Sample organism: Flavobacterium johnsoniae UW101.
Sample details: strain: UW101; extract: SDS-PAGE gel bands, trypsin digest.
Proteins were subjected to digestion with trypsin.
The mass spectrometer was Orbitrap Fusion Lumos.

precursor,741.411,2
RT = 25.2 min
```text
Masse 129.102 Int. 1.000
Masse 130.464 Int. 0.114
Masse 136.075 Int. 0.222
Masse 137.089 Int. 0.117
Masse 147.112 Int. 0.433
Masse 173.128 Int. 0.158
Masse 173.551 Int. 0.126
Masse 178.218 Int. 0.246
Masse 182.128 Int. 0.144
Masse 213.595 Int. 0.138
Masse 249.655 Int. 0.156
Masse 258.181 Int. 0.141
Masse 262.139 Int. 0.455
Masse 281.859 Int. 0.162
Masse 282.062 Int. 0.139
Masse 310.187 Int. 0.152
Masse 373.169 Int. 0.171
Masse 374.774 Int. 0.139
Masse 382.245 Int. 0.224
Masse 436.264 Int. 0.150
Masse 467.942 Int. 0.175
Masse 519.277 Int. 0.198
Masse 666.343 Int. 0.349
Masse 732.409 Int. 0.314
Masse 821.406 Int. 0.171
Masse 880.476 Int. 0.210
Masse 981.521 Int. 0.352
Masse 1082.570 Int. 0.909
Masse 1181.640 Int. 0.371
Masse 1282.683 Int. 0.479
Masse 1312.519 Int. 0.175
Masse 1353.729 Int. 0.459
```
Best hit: KATVTTTIFKEDK (confident)
Calculated monoisotopic mass: 1480.8137 Da
Explained intensity: 69%
Bond coverage: 10 of 12
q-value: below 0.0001
Protein's organism: Flavobacterium johnsoniae
Neutral mass: 1480.807 Da
Order taken from the database: T7-I8, K10-E11
Interpreted peaks: y1-18 = 129.102; y1 = 147.112; b2-18 = 182.128; y2 = 262.139; y3-18 = 373.169; b4-18 = 382.245; y4 = 519.277; y5 = 666.343; parent-18(2+) = 732.409; y7 = 880.476; y8 = 981.521; y9 = 1082.570; y10 = 1181.640; y11 = 1282.683; y12 = 1353.729